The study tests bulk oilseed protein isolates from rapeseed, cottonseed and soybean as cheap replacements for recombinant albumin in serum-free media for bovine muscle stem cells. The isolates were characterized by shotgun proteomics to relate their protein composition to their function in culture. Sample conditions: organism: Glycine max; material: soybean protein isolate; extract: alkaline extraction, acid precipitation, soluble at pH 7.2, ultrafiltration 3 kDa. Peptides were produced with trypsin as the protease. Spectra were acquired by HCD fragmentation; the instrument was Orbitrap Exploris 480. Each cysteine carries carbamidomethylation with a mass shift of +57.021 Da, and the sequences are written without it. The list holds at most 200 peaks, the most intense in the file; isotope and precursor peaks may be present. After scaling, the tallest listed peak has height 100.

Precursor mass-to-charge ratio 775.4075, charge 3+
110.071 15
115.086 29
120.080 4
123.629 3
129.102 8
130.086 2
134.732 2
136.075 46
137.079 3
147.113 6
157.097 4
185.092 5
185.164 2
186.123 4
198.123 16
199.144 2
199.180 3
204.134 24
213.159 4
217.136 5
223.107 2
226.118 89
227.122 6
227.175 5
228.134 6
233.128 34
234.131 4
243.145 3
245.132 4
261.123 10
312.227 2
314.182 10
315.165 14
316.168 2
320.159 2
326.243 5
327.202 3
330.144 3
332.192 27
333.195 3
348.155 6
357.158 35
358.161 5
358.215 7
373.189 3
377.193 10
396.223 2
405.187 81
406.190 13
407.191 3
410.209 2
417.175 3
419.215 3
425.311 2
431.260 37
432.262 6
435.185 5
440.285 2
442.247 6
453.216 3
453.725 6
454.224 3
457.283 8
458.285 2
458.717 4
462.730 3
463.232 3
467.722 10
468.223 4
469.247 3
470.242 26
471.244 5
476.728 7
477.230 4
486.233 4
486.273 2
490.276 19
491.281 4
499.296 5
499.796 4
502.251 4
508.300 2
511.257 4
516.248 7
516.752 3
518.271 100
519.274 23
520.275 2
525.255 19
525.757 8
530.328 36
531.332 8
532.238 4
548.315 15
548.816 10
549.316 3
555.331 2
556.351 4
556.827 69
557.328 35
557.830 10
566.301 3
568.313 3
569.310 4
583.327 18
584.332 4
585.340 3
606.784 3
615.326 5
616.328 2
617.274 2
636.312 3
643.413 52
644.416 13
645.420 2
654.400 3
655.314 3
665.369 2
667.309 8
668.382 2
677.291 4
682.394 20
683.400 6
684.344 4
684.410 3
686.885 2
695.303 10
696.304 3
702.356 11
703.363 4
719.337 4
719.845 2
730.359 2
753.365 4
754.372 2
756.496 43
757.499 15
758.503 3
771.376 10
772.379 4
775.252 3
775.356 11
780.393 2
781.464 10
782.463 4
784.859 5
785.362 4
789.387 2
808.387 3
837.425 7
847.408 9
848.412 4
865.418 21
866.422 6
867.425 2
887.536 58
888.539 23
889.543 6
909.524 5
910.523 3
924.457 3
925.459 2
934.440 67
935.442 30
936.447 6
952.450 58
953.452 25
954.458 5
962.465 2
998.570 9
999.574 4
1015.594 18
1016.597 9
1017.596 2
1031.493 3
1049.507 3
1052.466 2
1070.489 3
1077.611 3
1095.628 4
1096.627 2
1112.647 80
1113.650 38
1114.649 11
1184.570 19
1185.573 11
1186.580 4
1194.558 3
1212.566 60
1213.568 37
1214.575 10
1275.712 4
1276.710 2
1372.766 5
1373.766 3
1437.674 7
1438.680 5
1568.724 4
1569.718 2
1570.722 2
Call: N[Ammonia-loss]GLHLPSYSPYPQMIIVVQGK
How sure: 0.70
Precursor neutral mass: 2323.201 Da
Assigned peaks: 110.071 immonium H | 129.102 y1-H2O | 130.086 y1-NH3 | 136.075 immonium Y | 137.079 immonium Y 13C | 147.113 y1 | 157.097 internal-PS-CO | 185.092 internal-PS | 185.164 internal-IV-CO | 186.123 y2-H2O | 198.123 internal-PQ-CO | 199.144 internal-VV | 199.180 internal-II-CO | 204.134 y2 | 213.159 internal-IV | 217.136 internal-MI-CO | 226.118 internal-PQ | 227.122 internal-PQ 13C | 227.175 internal-II | 228.134 internal-VQ | 233.128 internal-PY-CO | 234.131 internal-PY-CO 13C | 245.132 internal-MI | 261.123 internal-PY | 312.227 internal-IVV | 314.182 y3-H2O | 315.165 y3-NH3 | 316.168 y3-NH3 13C | 326.243 internal-IIV | 327.202 internal-VVQ | 330.144 internal-PSY-H2O | 332.192 y3 | 333.195 y3 13C | 348.155 internal-PSY | 357.158 internal-PQM | 358.161 internal-PQM 13C | 358.215 internal-MII | 373.189 internal-QMI | 377.193 a4 | 405.187 b4 | 406.190 b4 13C | 407.191 b4 13C2 | 425.311 internal-IIVV | 431.260 y4 | 432.262 y4 13C | 435.185 internal-PSYS | 440.285 internal-IVVQ | 457.283 internal-MIIV | 458.285 internal-MIIV 13C | 467.722 b9-H2O²⁺ | 468.223 b9-H2O²⁺ 13C | 470.242 internal-PQMI | 471.244 internal-PQMI 13C | 476.728 b9²⁺ | 477.230 b9²⁺ 13C | 486.233 internal-PYPQ | 486.273 internal-QMII | 490.276 a5 | 491.281 a5 13C | 508.300 y9²⁺ | 516.248 b10-H2O²⁺ | 516.752 b10-H2O²⁺ 13C | 518.271 b5 | 519.274 b5 13C | 520.275 b5 13C2 | 525.255 b10²⁺ | 525.757 b10²⁺ 13C | 530.328 y5 | 531.332 y5 13C | 532.238 internal-PSYSP | 548.315 y10-NH3²⁺ | 548.816 y10-NH3²⁺ 13C | 549.316 y10-NH3²⁺ 13C2 | 556.827 y10²⁺ | 557.328 y10²⁺ 13C | 557.830 y10²⁺ 13C2 | 583.327 internal-PQMII | 584.332 internal-PQMII 13C | 585.340 internal-PQMII 13C2 | 606.784 b11²⁺ | 615.326 b6 | 616.328 b6 13C | 617.274 internal-PYPQM | 643.413 y6 | 644.416 y6 13C | 645.420 y6 13C2 | 655.314 b12²⁺ | 682.394 internal-PQMIIV | 683.400 internal-PQMIIV 13C | 684.344 b7-H2O | 684.410 internal-PQMIIV 13C2 | 686.885 y12²⁺ | 695.303 internal-PSYSPY | 696.304 internal-PSYSPY 13C | 702.356 b7 | 703.363 b7 13C | 719.337 b13²⁺ | 730.359 internal-PYPQMI | 756.496 y7 | 757.499 y7 13C | 758.503 y7 13C2 | 784.859 b14²⁺ | 785.362 b14²⁺ 13C | 837.425 a8 | 847.408 b8-H2O | 848.412 b8-H2O 13C | 865.418 b8 | 866.422 b8 13C | 867.425 b8 13C2 | 887.536 y8 | 888.539 y8 13C | 889.543 y8 13C2 | 924.457 a9 | 925.459 a9 13C | 934.440 b9-H2O | 935.442 b9-H2O 13C | 936.447 b9-H2O 13C2 | 952.450 b9 | 953.452 b9 13C | 954.458 b9 13C2 | 998.570 y9-NH3 | 999.574 y9-NH3 13C | 1015.594 y9 | 1016.597 y9 13C | 1017.596 y9 13C2 | 1031.493 b10-H2O | 1049.507 b10 | 1095.628 y10-NH3 | 1096.627 y10-NH3 13C | 1112.647 y10 | 1113.650 y10 13C | 1114.649 y10 13C2 | 1184.570 a11 | 1185.573 a11 13C | 1186.580 a11 13C2 | 1194.558 b11-H2O | 1212.566 b11 | 1213.568 b11 13C | 1214.575 b11 13C2 | 1275.712 y11 | 1276.710 y11 13C | 1372.766 y12 | 1373.766 y12 13C | 1437.674 b13 | 1438.680 b13 13C | 1568.724 b14 | 1569.718 b14 13C | 1570.722 b14 13C2